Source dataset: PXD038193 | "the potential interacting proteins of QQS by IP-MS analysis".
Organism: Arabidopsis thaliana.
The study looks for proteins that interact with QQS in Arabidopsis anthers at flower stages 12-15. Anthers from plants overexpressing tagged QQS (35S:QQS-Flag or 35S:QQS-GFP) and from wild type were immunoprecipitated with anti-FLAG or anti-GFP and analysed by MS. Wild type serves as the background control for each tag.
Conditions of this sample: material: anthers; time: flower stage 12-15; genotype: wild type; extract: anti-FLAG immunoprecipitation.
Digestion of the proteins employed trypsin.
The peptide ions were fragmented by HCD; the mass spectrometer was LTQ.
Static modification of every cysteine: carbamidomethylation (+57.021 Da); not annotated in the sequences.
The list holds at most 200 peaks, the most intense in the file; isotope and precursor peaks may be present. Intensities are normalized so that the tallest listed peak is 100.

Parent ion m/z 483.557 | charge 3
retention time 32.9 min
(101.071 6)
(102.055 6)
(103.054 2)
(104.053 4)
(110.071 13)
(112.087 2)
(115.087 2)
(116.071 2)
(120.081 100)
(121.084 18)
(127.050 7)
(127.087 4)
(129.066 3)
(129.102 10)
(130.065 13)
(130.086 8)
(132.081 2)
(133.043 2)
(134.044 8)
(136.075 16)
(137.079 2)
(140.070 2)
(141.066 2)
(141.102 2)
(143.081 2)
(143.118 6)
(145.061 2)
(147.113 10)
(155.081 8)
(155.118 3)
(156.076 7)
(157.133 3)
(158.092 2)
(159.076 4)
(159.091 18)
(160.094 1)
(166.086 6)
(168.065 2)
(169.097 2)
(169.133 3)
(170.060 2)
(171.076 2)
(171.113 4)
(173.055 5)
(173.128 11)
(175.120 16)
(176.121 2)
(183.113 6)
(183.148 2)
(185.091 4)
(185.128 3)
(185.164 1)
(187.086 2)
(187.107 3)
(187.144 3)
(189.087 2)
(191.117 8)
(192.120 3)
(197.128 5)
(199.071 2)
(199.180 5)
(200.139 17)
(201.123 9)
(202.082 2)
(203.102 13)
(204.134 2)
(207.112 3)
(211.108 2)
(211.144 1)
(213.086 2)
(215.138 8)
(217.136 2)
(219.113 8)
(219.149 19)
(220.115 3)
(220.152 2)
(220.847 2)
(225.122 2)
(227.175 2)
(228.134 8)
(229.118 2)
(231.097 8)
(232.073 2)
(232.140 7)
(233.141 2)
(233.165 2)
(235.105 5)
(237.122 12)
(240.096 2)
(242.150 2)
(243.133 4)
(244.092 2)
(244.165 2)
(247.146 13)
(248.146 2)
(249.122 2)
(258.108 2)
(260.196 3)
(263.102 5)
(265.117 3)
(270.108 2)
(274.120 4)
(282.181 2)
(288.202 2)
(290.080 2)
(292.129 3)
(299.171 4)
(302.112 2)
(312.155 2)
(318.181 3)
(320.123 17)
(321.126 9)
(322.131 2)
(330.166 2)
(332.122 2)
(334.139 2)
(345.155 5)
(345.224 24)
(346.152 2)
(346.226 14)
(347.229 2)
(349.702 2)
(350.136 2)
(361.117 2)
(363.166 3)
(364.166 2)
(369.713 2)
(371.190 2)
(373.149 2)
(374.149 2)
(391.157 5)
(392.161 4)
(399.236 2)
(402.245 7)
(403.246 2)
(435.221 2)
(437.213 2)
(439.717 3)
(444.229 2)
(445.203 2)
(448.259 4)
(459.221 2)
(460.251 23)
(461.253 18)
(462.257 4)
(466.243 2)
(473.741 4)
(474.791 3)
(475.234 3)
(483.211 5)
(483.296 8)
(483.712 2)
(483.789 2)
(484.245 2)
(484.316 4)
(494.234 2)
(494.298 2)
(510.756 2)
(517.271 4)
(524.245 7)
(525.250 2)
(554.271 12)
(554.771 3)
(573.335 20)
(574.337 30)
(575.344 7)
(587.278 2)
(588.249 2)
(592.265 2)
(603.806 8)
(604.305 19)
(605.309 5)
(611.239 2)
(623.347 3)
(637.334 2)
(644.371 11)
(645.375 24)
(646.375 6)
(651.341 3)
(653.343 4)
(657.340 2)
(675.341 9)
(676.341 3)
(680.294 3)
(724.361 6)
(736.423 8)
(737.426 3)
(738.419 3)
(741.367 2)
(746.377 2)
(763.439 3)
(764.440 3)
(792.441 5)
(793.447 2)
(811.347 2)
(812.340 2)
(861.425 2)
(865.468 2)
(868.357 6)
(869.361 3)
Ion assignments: 175.120 -> y1, 288.202 -> y2, 402.245 -> y3, 517.271 -> y4, 604.305 -> y5, 675.341 -> y6, 861.425 -> y7, 228.134 -> b2, 299.171 -> b3, 588.249 -> b5, 158.092 -> y1-NH3, 587.278 -> y5-NH3, 211.108 -> b2-NH3, 200.139 -> a2, 102.055 -> immonium E, 112.087 -> immonium R-NH3, 133.043 -> immonium C(cam), 159.091 -> immonium W, 160.094 -> immonium W isotope, 176.121 -> y1 isotope, 403.246 -> y3 isotope, 605.309 -> y5 isotope, 676.341 -> y6 isotope
Matches:
1) NLACEWASDNIR: probable
Mods: only the fixed ones
Formula: C60H93N19O21S
Calculated monoisotopic mass: 1447.6514 Da
Intensity explained: 12%
Cleavages seen: 9 of 11
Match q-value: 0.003
Measured neutral mass: 1447.649 Da